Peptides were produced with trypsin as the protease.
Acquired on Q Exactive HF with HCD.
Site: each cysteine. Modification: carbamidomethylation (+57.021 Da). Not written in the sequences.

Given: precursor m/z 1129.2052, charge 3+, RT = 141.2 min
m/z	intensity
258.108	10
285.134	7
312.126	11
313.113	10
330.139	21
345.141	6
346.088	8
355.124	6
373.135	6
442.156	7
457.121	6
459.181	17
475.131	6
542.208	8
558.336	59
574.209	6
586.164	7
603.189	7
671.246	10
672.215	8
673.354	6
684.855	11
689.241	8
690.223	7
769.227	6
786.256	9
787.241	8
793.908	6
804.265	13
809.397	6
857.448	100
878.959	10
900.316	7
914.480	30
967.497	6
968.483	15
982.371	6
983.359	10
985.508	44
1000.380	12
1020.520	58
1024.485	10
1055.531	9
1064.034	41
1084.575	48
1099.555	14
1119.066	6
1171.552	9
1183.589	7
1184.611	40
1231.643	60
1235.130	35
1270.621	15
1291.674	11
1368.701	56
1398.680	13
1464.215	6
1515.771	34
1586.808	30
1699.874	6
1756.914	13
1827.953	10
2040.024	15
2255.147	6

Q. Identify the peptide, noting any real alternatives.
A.
- NSQEDDDLTIGASPDAGLAFHFVQPSDANVVR | almost certain, 99%

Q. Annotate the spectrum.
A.
internal QE	258.108
internal FH	285.134
b3-NH3	313.113
b3	330.139
internal SQE	345.141
internal DDD	346.088
internal QED-H2O	355.124
internal QED	373.135
b4-NH3	442.156
b4	459.181
internal EDDD	475.131
y5	558.336
b5	574.209
b6-NH3	672.215
y12++	684.855
b6	689.241
b7-H2O	786.256
b7-NH3	787.241
y14++	793.908
b7	804.265
y8	857.448
y16++	878.959
b8-NH3	900.316
y17++	914.480
y9-H2O	967.497
y9-NH3	968.483
y9	985.508
b9-H2O	1000.380
y19++	1020.520
y20-NH3++	1055.531
y20++	1064.034
y10	1084.575
y21++	1099.555
y22-H2O++	1119.066
y23++	1184.611
y11	1231.643
y24++	1235.130
y25++	1291.674
y12	1368.701
y28++	1464.215
y13	1515.771
y14	1586.808
y16	1756.914
y17	1827.953
y19	2040.024

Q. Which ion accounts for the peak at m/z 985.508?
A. m/z 985.508, ion y9, the last 9 residues (QPSDANVVR), charge 1+.

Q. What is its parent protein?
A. Translocon-associated protein subunit alpha (trap-1, Q95XT5, Caenorhabditis elegans), residues 34 to 65.

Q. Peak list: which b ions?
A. b3, b4, b5, b6 and b7.